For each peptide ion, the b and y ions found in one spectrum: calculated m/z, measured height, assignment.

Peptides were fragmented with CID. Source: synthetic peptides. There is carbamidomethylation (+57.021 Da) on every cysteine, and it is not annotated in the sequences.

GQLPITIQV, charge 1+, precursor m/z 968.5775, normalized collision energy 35
-----
299.171[1.0] [b3]
460.277[4.0] [y4]
509.308[7.0] [b5]
610.356[15.0] [b6]
670.413[59.0] [y6]
723.440[100.0] [b7]
783.497[15.0] [y7]
851.499[38.0] [b8]
-----

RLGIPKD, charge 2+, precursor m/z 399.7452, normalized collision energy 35
-----
262.140[2.0] [y2]
269.179[2.0] [b5^2]
321.695[7.0] [y6^2]
327.214[2.0] [b3]
333.227[7.0] [b6^2]
359.193[22.0] [y3]
440.298[100.0] [b4]
529.298[3.0] [y5]
537.351[3.0] [b5]
665.446[3.0] [b6]
-----

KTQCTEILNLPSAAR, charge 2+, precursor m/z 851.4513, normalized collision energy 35
-----
246.156[1.0] [y2]
317.193[1.0] [y3]
358.208[2.0] [b3]
404.225[3.0] [y4]
501.278[100.0] [y5]
518.239[2.0] [b4]
601.316[2.0] [b10^2]
614.362[39.0] [y6]
619.287[3.0] [b5]
672.851[2.0] [y12^2]
728.405[81.0] [y7]
736.880[4.0] [y13^2]
748.329[10.0] [b6]
787.404[9.0] [y14^2]
841.489[76.0] [y8]
861.413[8.0] [b7]
954.573[48.0] [y9]
974.498[19.0] [b8]
1083.616[29.0] [y10]
1088.541[14.0] [b9]
1184.663[44.0] [y11]
1201.625[34.0] [b10]
1298.677[2.0] [b11]
1344.694[29.0] [y12]
1456.746[4.0] [b13]
1472.753[11.0] [y13]
1527.784[4.0] [b14]
1573.800[14.0] [y14]
-----

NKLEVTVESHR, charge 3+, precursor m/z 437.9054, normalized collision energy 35
-----
156.593[2.0] [y2^2]
175.119[9.0] [y1]
200.109[6.0] [y3^2]
243.145[9.0] [b2]
264.630[8.0] [y4^2]
292.674[1.0] [b5^2]
312.178[13.0] [y2]
314.164[26.0] [y5^2]
343.198[13.0] [b6^2]
356.229[8.0] [b3]
364.688[21.0] [y6^2]
392.732[6.0] [b7^2]
399.210[52.0] [y3]
414.222[14.0] [y7^2]
457.253[3.0] [b8^2]
478.743[9.0] [y8^2]
485.272[13.0] [b4]
500.769[1.0] [b9^2]
528.253[100.0] [y4]
535.285[57.0] [y9^2]
569.299[8.0] [b10^2]
584.340[28.0] [b5]
599.333[10.0] [y10^2]
627.321[30.0] [y5]
685.388[31.0] [b6]
728.369[12.0] [y6]
784.456[8.0] [b7]
827.437[2.0] [y7]
913.499[2.0] [b8]
-----

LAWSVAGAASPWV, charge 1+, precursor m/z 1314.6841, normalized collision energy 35
-----
401.218[7.9] [y3]
488.250[4.8] [y4]
559.287[1.6] [y5]
628.345[4.8] [b6]
685.367[3.2] [b7]
687.346[23.8] [y7]
756.404[25.4] [b8]
758.383[11.1] [y8]
827.441[41.3] [b9]
857.452[4.8] [y9]
914.473[100.0] [b10]
944.484[6.3] [y10]
1011.526[7.9] [b11]
1130.563[11.1] [y11]
1197.605[38.1] [b12]
-----

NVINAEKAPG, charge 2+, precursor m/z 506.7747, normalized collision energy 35
-----
173.092[48.0] [y2]
214.119[16.0] [b2]
244.129[5.0] [y3]
327.203[17.0] [b3]
372.224[6.0] [y4]
385.214[2.0] [b7^2]
400.219[6.0] [y8^2]
420.732[5.0] [b8^2]
441.246[5.0] [b4]
449.753[2.0] [y9^2]
469.259[14.0] [b9^2]
501.267[1.0] [y5]
512.283[1.0] [b5]
572.304[9.0] [y6]
641.325[5.0] [b6]
686.347[31.0] [y7]
769.420[8.0] [b7]
799.431[38.0] [y8]
840.457[100.0] [b8]
-----